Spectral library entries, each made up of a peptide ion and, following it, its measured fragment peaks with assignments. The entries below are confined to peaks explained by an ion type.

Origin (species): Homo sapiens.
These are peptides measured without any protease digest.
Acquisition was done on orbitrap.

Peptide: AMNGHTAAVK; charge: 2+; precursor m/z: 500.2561
(72.082, 38) (imm V)
(84.082, 51) (imm K-NH3)
(110.072, 33) (imm H)
(129.103, 100) (y1-H2O)
(130.087, 19) (y1-NH3)
(147.113, 71) (y1)
(175.090, 70) (a2)
(203.086, 16) (b2)
(399.218, 20) (y8(2+))
(489.305, 16) (y5)
(683.382, 27) (y7)
(797.431, 71) (y8)
(928.465, 43) (y9)
Assignment confidence: secure, 99%